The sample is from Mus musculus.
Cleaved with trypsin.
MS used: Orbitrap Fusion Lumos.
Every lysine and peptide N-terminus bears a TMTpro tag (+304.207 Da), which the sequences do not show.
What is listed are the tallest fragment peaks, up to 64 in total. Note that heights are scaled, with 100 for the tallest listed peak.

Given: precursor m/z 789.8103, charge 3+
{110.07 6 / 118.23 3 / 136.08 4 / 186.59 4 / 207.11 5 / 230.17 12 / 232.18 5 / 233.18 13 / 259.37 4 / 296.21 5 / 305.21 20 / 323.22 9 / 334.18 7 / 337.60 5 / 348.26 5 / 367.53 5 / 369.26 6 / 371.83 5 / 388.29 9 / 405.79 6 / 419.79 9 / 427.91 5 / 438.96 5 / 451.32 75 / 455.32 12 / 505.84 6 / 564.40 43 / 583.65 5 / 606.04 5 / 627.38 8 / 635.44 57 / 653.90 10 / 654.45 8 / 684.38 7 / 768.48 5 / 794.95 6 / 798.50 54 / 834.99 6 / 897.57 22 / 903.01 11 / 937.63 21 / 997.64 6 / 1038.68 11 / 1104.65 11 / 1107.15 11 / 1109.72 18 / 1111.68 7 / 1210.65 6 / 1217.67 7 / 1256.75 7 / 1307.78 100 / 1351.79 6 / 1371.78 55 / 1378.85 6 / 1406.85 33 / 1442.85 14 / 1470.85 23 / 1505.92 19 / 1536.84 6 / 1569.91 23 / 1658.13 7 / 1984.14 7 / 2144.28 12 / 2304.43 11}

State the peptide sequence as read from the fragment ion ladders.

Given a precursor m/z of 789.8103 and a charge of 3+, the neutral mass equals 2366.409 Da.

y-ion ladder, read starting at the C-terminus, from H2O plus a proton (19.018):
y1 451.32: +432.30 = K(+304.21)
y2 564.40: +113.08 = L/I
y3 635.44: +71.04 = A
y4 798.50: +163.06 = Y
y5 897.57: +99.07 = V
Last y ion to whole peptide (MH+): 1469.85 = residues not identified by this step

Beginning at a proton (1.007), read the b ions from the N-terminus:
b? 937.63: +936.62 = residues not identified by this step
b? 1038.68: +101.05 = T
b? 1109.72: +71.04 = A
b? 1256.75: +147.03 = M(+15.99)
b? 1371.78: +115.03 = D
b? 1470.85: +99.07 = V
b? 1569.91: +99.06 = V

Combined: [936.62]TAM(ox)DVVYALK. These steps give only the mass of each gap. L stands for leucine or isoleucine, which have the same mass.

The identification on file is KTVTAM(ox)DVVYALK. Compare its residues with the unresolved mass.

(tmtpro)-K(tmtpro)TV accounts for the 936.62 gap (calc. 936.625).
The peptide's calculated mass is 2366.406 Da.

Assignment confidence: confident, 99%
Ion assignments: 136.08 -> imm Y, 305.21 -> cleaved tag, 369.26 -> b(1) 2+, 419.79 -> b(2) 2+, 451.32 -> y(1), 564.40 -> y(2), 635.44 -> y(3), 768.48 -> parent-CH4SO 3+, 798.50 -> y(4), 897.57 -> y(5), 937.63 -> b(3), 1038.68 -> b(4), 1109.72 -> b(5), 1256.75 -> b(6), 1307.78 -> b(7)-CH4SO, 1371.78 -> b(7), 1406.85 -> b(8)-CH4SO, 1442.85 -> a(8), 1470.85 -> b(8), 1505.92 -> b(9)-CH4SO, 1569.91 -> b(9)